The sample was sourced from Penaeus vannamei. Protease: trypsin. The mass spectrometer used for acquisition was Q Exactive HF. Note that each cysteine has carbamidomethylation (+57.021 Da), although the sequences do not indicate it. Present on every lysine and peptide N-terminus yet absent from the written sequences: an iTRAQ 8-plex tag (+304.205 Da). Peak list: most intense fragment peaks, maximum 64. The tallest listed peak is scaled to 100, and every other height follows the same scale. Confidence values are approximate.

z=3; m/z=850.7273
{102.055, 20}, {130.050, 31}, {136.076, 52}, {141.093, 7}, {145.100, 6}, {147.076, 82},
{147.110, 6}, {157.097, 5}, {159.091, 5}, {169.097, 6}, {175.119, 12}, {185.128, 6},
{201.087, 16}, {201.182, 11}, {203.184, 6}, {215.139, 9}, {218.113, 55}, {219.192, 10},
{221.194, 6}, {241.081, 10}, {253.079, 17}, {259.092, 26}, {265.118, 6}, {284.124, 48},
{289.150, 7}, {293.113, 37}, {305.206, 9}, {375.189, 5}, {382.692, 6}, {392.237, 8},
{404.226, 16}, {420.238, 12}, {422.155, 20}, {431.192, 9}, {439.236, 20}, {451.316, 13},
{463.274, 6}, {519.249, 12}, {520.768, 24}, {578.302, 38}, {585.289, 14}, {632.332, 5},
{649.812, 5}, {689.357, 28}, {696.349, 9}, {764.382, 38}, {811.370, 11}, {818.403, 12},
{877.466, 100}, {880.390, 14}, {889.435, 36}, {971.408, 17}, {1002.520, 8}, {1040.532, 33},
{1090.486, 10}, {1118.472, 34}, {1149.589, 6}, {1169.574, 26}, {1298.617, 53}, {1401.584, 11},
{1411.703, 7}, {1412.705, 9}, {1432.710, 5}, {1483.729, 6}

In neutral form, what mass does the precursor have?
2549.160 Da, where the mass equals 3 times (m/z − 1.00728).

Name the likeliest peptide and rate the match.
DFEDCFPADFIAEGIDQTR (0.99)

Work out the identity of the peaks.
[(175.119, "y1"), (404.226, "y3"), (519.249, "y4"), (632.332, "y5"), (689.357, "y6"), (818.403, "y7"), (889.435, "y8"), (1002.520, "y9"), (1149.589, "y10"), (1432.710, "y13"), (420.238, "b1"), (696.349, "b3"), (811.370, "b4"), (971.408, "b5"), (1118.472, "b6"), (1401.584, "b9"), (1090.486, "a6"), (284.124, "int(PAD)"), (431.192, "int(FPAD)"), (102.055, "E immonium")]

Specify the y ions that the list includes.
y1, y3, y4, y5, y6, y7, y8, y9, y10 and y13.